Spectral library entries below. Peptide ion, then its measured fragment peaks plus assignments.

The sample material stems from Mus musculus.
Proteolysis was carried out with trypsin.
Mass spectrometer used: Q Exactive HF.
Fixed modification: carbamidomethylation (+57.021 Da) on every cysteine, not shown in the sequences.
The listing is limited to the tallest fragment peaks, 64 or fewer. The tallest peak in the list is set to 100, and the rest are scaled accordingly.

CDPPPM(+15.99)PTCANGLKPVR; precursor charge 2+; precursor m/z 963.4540
m/z 167.1180, intensità 2
m/z 175.1192, intensità 3 y1
m/z 195.1122, intensità 3
m/z 208.5944, intensità 1
m/z 229.4255, intensità 2
m/z 245.0960, intensità 4
m/z 276.0646, intensità 9 b2
m/z 347.2037, intensità 1
m/z 354.2047, intensità 1
m/z 371.2394, intensità 9 y3
m/z 373.1183, intensità 7 b3
m/z 375.2065, intensità 2
m/z 439.1990, intensità 8 int PPPM(+15.99)
m/z 470.1698, intensità 6 b4
m/z 499.3360, intensità 2 y4
m/z 606.8344, intensità 2 y11++
m/z 669.4404, intensità 7 y6
m/z 696.8732, intensità 5 y13-CH4SO++
m/z 697.3669, intensità 6
m/z 714.2587, intensità 2 b6
m/z 728.8765, intensità 9 y13++
m/z 729.3718, intensità 12 y13++ isotope
m/z 745.3997, intensità 11 y14-CH4SO++
m/z 745.8994, intensità 12 y14-CH4SO++ isotope
m/z 759.3941, intensità 2
m/z 768.8773, intensità 2
m/z 777.4011, intensità 16 y14++
m/z 777.8975, intensità 23 y14++ isotope
m/z 785.4321, intensità 2
m/z 793.9249, intensità 40 y15-CH4SO++
m/z 817.4083, intensità 5 y15-NH3++
m/z 825.9265, intensità 64 y15++
m/z 826.4241, intensità 100 y15++ isotope
m/z 931.4544, intensità 2 precursor-CH4SO++
m/z 1212.6526, intensità 12 y11
m/z 1213.6544, intensità 14 y11 isotope
m/z 1392.7317, intensità 5
m/z 1393.7056, intensità 5
m/z 1456.7494, intensità 6 y13
m/z 1457.7339, intensità 8
m/z 1489.7802, intensità 3
m/z 1554.7605, intensità 3
Est. probability: 0.99